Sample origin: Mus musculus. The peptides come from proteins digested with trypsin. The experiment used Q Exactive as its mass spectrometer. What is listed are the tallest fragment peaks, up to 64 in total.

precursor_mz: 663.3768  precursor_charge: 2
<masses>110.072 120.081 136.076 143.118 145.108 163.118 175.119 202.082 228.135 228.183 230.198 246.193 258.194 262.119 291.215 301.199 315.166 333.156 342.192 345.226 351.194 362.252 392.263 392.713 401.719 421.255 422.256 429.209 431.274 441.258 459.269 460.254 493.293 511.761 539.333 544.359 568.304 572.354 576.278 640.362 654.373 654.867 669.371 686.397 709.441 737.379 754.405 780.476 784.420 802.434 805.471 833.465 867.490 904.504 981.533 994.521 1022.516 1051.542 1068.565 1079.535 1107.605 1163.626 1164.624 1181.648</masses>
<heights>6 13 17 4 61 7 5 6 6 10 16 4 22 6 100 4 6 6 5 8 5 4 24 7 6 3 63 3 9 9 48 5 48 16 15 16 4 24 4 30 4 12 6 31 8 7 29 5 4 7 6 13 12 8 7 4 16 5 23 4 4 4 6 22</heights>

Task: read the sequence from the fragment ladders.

For the precursor at m/z 663.3768 in charge state 2+, the neutral mass is 1324.739 Da.

y ions, from the C-terminus, starting at water plus a proton (19.018):
y1 291.215: +272.197 = K(+144.10)
y2 422.256: +131.041 = M
y3 493.293: +71.037 = A
y4 640.362: +147.069 = F
y5 754.405: +114.043 = N
y6 867.490: +113.085 = L/I
y7 981.533: +114.043 = N
y8 1068.565: +87.032 = S
End of the y ladder to MH+: 257.18 = L/I with the terminal +144.10

Start at 1.007 (a proton) and follow the b series from the N-terminus:
b1 258.194: +257.187 = L/I with the terminal +144.10
b2 345.226: +87.032 = S
b3 459.269: +114.043 = N
b4 572.354: +113.085 = L/I
b5 686.397: +114.043 = N
b6 833.465: +147.068 = F
b7 904.504: +71.039 = A
Beyond the last b ion, up to the whole peptide (MH+, less water): 403.23 = possibly K(+144.10) + M (order not shown)

Matched to [iTRAQ4plex]-LSNLNFAMK[iTRAQ4plex], 1324.742 Da calc. Telling L from I takes more than these masses.

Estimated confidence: high
What each peak is:
- 120.081: immonium F
- 145.108: tag ion
- 202.082: int. SN
- 228.135: int. NL
- 230.198: a1
- 258.194: b1
- 262.119: int. NF
- 291.215: y1
- 315.166: int. SNL
- 333.156: int. NFA
- 345.226: b2
- 422.256: y2
- 429.209: int. SNLN
- 431.274: a3
- 441.258: b3-18
- 459.269: b3
- 493.293: y3
- 544.359: a4
- 572.354: b4
- 640.362: y4
- 654.373: p-18^2
- 654.867: p-17^2
- 669.371: b5-17
- 686.397: b5
- 737.379: y5-17
- 754.405: y5
- 805.471: a6
- 833.465: b6
- 867.490: y6
- 904.504: b7
- 981.533: y7
- 1051.542: y8-17
- 1068.565: y8